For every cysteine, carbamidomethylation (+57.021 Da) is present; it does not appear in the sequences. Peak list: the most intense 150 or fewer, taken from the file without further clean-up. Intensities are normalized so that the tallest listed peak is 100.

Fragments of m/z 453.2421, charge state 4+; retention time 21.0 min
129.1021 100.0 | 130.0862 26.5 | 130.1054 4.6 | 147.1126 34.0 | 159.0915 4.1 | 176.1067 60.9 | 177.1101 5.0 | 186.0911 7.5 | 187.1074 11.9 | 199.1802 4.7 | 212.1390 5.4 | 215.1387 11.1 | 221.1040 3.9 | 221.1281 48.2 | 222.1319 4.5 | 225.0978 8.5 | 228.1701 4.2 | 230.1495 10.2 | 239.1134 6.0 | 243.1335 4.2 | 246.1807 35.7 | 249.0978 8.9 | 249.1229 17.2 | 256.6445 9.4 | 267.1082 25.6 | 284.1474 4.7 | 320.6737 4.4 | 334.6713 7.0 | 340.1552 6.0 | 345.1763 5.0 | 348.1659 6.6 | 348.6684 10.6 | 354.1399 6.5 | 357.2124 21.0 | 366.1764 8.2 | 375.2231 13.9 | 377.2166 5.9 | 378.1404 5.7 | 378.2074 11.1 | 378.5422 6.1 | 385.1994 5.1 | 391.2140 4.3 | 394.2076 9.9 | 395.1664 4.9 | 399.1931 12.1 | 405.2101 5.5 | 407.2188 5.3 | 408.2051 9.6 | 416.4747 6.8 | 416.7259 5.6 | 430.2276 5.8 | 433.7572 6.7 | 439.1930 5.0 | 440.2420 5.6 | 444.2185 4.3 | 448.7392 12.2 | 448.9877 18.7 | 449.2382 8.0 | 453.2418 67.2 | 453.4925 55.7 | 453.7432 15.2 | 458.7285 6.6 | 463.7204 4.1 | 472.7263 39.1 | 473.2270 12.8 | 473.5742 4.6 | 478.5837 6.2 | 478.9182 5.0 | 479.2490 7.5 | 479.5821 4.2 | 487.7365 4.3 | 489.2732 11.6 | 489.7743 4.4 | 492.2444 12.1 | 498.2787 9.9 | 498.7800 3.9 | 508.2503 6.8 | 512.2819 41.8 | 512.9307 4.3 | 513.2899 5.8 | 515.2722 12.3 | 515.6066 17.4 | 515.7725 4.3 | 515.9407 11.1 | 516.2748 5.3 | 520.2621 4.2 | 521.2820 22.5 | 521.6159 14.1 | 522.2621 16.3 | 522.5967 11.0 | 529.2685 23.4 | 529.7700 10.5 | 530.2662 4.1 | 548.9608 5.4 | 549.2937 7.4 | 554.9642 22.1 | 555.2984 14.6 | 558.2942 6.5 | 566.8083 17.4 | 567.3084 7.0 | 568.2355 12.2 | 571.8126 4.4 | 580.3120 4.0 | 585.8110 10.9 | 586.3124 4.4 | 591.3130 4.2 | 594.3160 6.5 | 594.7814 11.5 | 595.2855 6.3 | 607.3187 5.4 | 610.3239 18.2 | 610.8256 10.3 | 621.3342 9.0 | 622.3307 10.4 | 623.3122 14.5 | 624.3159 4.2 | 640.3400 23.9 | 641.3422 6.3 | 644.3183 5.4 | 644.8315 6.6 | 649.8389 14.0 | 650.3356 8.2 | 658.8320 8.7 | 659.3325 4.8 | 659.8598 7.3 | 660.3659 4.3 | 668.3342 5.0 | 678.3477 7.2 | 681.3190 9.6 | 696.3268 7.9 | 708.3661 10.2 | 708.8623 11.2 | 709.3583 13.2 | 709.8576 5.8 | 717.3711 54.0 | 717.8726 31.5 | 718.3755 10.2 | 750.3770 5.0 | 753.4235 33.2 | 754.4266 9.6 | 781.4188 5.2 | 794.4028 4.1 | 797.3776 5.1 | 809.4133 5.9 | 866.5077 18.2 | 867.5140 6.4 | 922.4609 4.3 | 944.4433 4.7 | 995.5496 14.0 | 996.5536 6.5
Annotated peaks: 147.1126 (y1 +K), 246.1807 (y2 +V), 375.2231 (y3 +E), 512.2819 (y4 +H), 256.6445 (y4++), 640.3400 (y5 +Q), 320.6737 (y5++), 753.4235 (y6 +I), 866.5077 (y7 +I), 433.7572 (y7++), 995.5496 (y8 +E), 498.2787 (y8++), 566.8083 (y9++ +H), 378.2074 (y9+++), 610.3239 (y10++ +S), 407.2188 (y10+++), 659.8598 (y11++ +V), 440.2420 (y11+++), 717.3711 (y12++ +D), 478.5837 (y12+++), 781.4188 (y13++ +K), 521.2820 (y13+++), 391.2140 (y13++++), 554.9642 (y14+++ +T), 416.4747 (y14++++), 249.1229 (b2 +FT), 377.2166 (b3 +K), 492.2444 (b4 +D), 591.3130 (b5 +V), 678.3477 (b6 +S), 408.2051 (b7++ +H), 944.4433 (b8 +E), 472.7263 (b8++), 529.2685 (b9++ +I), 585.8110 (b10++ +I), 649.8389 (b11++ +Q), 479.2490 (b12+++ +H), 522.2621 (b13+++ +E), 129.1021 (y1-H2O), 130.0862 (y1-NH3), 228.1701 (y2-H2O), 357.2124 (y3-H2O), 622.3307 (y5-H2O), 623.3122 (y5-NH3), 489.2732 (y8-H2O++), 558.2942 (y9-NH3++), 708.3661 (y12-H2O++), 708.8623 (y12-NH3++), 463.7204 (b8-H2O++), 520.2621 (b9-H2O++), 709.3583 (b12-H2O++), 221.1281 (a2), 448.7392 (precursor-H2O++++), 448.9877 (precursor-NH3++++), 453.2418 (precursor++++), 187.1074 (internal-VS), 212.1390 (internal-TK-H2O), 215.1387 (internal-EI-CO), 225.0978 (internal-SH), 230.1495 (internal-TK), 239.1134 (internal-HE-CO), 243.1335 (internal-EI), 249.0978 (internal-HE-H2O), 267.1082 (internal-HE), 345.1763 (internal-TKD), 348.1659 (internal-HEV-H2O), 354.1399 (internal-SHE), 366.1764 (internal-HEV), 395.1664 (internal-QHE), 430.2276 (internal-KDVS), 439.1930 (internal-DVSH), 508.2503 (internal-IQHE), 130.1054 (y1-H2O isotope), 222.1319 (a2 isotope), 378.5422 (y9+++ isotope), 416.7259 (y14++++ isotope), 449.2382 (precursor-NH3++++ isotope), 453.4925 (precursor++++ isotope), 453.7432 (precursor++++ 2nd isotope), 473.2270 (b8++ isotope), 478.9182 (y12+++ isotope), 479.5821 (b12+++ isotope), 489.7743 (y8-H2O++ isotope), 498.7800 (y8++ isotope), 513.2899 (y4 isotope), 521.6159 (y13+++ isotope), 522.5967 (b13+++ isotope), 529.7700 (b9++ isotope), 555.2984 (y14+++ isotope), 567.3084 (y9++ isotope), 586.3124 (b10++ isotope), 610.8256 (y10++ isotope), 624.3159 (y5-NH3 isotope), 641.3422 (y5 isotope), 650.3356 (b11++ isotope), 660.3659 (y11++ isotope), 709.8576 (b12-H2O++ isotope), 717.8726 (y12++ isotope), 718.3755 (y12++ 2nd isotope), 754.4266 (y6 isotope), 867.5140 (y7 isotope), 996.5536 (y8 isotope)
Candidate peptides: {"FTKDVSHEIIQHEVK": 0.99}
Mods: none
Theoretical neutral mass: 1808.9421 Da
Observed mass: 1808.939 Da
Stretches of unproven order: none

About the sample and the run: Sample organism: Homo sapiens. Sample details: strain: HEK293T; material: cells. The proteins underwent trypsin digestion. Spectra were acquired by HCD fragmentation.